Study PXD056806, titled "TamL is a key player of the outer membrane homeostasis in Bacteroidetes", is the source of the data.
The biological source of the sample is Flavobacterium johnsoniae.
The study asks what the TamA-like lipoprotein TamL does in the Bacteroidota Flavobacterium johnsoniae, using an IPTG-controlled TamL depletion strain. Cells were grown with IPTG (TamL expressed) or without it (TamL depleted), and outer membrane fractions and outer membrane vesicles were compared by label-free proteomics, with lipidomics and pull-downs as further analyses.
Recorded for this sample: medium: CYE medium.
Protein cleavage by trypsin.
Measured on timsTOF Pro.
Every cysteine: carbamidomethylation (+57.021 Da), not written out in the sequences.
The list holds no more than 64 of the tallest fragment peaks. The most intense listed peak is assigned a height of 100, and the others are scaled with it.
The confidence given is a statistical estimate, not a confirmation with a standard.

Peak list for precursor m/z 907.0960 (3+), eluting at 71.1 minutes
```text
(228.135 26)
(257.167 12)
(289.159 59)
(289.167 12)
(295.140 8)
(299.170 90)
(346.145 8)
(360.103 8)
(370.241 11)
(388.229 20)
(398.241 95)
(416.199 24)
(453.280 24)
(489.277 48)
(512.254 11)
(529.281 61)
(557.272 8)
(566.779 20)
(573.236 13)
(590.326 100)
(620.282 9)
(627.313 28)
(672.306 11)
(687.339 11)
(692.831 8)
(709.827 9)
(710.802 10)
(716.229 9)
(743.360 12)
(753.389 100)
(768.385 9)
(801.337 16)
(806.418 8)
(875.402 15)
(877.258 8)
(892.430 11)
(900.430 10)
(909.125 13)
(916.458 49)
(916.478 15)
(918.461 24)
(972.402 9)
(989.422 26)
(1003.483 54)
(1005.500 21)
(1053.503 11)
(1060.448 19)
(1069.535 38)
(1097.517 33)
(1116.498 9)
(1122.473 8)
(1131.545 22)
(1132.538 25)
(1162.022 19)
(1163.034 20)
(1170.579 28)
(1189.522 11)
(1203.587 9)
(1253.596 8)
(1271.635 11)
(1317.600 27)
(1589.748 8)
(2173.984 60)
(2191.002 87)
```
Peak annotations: 289.159 y3; 388.229 y4; 489.277 y5; 590.326 y6; 753.389 y7; 916.458 y8; 1003.483 y9; 1131.545 y10; 1317.600 y12; 875.402 y16 2+; 2191.002 y21; 228.135 b2; 299.170 b3; 398.241 b4; 529.281 b5; 1069.535 b11; 1170.579 b12; 1271.635 b13; 557.272 y10-H2O 2+; 2173.984 y21-NH3; 512.254 b5-NH3; 416.199 int NAVM
Leading candidate: INAVMPDGTAVTTMDAQSYYTTVGGR [99%]
Modified residues: none
Calculated monoisotopic mass: 2718.2629 Da
Precursor mass error: +1.2 ppm
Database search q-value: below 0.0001
Protein match: TonB-linked outer membrane protein, SusC/RagA family (SAMN05444388_10228, A0A1M5IBV6)
Residues: 897-922
Species: Flavobacterium johnsoniae
Neutral mass: 2718.266 Da
Order not shown by the fragments: I1-N2, P6-A10, D15-A16, G24-R26